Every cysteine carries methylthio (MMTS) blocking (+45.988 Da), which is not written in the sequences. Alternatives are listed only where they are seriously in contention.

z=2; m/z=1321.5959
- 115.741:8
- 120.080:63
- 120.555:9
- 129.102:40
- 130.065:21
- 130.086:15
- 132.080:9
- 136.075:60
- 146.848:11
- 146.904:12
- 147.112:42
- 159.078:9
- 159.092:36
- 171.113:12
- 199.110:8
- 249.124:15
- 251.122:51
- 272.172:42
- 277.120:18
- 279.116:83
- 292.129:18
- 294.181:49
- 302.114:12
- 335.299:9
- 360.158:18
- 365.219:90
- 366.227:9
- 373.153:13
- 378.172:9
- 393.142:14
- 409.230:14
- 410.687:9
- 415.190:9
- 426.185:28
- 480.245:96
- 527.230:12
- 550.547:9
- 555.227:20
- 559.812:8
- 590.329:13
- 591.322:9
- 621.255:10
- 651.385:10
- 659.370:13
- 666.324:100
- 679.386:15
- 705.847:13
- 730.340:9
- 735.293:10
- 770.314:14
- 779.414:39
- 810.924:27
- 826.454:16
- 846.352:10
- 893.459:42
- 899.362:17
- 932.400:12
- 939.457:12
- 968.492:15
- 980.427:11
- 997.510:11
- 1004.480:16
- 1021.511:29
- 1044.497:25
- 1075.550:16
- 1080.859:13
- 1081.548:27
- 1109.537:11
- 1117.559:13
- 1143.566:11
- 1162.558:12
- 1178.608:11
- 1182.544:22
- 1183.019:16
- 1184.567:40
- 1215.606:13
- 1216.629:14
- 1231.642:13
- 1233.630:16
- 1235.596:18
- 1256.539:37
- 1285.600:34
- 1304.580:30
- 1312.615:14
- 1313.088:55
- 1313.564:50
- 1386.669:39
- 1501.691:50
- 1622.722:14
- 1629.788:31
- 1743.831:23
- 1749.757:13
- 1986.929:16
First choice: MFFETNENKDTTYQNLWDAFK
Estimated probability: 0.99
Modifications: none
Theoretical neutral mass: 2641.1795 Da
Explained intensity: 64%
Bond coverage: 18 of 20
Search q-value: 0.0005
Protein's organism: Homo sapiens
Measured neutral mass: 2641.177 Da
Fragment matches:
* 120.08 = imm F
* 129.10 = y1-H2O
* 130.09 = y1-NH3
* 136.08 = imm Y
* 147.11 = y1
* 159.09 = imm W
* 249.12 = internal-FE-CO
* 251.12 = a2
* 277.12 = internal-FE
* 279.12 = b2
* 292.13 = internal-YQ
* 294.18 = y2
* 302.11 = internal-WD
* 365.22 = y3
* 373.15 = internal-WDA
* 426.19 = b3
* 480.25 = y4
* 527.23 = a4
* 555.23 = b4
* 666.32 = y5
* 770.31 = b6
* 779.41 = y6
* 893.46 = y7
* 899.36 = b7
* 932.40 = b15++
* 980.43 = b16-NH3++
* 1004.48 = y8-NH3
* 1021.51 = y8
* 1044.50 = y17++
* 1182.54 = y19++
* 1184.57 = y9
* 1256.54 = b10
* 1313.09 = parent-NH3++
* 1386.67 = y11
* 1501.69 = y12
* 1629.79 = y13
* 1743.83 = y14
* 1749.76 = b14
* 1986.93 = y16

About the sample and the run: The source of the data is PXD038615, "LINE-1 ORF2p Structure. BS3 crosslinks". Sample origin: Homo sapiens. Purified recombinant human LINE-1 ORF2p was cross-linked with the reagent BS3 to obtain distance restraints for structural modelling. Full-length ORF2p was cross-linked at different BS3 amounts or times. Experimental condition: material: purified full-length ORF2p protein; treatment: BS3 cross-linker. Enzyme used for proteolysis: trypsin. Mass spectrometer: Orbitrap Exploris 480. Fragmentation method: HCD.